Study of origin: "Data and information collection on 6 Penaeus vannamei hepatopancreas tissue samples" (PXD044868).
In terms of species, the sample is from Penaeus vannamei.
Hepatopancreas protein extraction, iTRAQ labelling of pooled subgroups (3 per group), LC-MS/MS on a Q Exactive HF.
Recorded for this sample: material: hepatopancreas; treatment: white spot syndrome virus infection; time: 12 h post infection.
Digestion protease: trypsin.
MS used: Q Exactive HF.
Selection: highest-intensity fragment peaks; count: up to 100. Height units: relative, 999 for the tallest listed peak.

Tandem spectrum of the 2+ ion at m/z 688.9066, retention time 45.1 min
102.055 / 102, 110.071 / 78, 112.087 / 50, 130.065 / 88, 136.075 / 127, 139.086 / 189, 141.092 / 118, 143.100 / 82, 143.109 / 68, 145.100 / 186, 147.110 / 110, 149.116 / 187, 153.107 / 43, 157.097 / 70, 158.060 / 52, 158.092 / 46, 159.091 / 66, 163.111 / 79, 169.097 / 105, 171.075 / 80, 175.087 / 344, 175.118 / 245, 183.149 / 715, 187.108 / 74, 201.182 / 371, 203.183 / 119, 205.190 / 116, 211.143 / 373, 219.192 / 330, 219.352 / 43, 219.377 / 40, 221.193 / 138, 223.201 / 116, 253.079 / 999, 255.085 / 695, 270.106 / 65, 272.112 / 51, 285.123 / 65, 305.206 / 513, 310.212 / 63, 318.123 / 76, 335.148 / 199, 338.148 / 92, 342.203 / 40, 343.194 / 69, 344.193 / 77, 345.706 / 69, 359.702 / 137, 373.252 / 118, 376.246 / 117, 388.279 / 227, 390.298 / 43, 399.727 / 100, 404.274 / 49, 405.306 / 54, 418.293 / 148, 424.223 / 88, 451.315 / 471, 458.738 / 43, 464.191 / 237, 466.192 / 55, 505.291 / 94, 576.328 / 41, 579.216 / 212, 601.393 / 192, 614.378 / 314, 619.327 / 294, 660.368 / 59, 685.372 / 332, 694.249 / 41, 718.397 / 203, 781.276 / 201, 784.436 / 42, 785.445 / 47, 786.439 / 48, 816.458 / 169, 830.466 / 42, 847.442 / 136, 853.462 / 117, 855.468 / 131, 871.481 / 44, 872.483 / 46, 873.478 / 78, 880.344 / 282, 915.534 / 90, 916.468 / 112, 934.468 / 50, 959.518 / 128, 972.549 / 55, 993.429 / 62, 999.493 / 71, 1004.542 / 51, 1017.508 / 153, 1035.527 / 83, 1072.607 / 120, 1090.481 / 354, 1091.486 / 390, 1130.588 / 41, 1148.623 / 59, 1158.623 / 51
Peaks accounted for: 175.118 y1 +R; 373.252 y3 +VV; 660.368 y6 +TAD; 830.466 y8 +AV; 959.518 y9 +E; 418.293 b1 +(+304.21)-I; 1004.542 b7; 158.092 y1-NH3; 390.298 a1; 102.055 Imm-E; 112.087 Imm-R-NH3
First choice: (+304.21)-IEAVTADVVR (confidence 0.90)
PTMs: an iTRAQ 8-plex tag on the N-terminus
Elemental formula: C53[13C]7H105N16[15N]O19
Share of listed intensity explained: 7%
Cleavages seen: 5 of 9
Source protein: Mitochondrial-processing peptidase subunit beta (C7M84_006669, A0A3R7STU0)
Residues: 430-439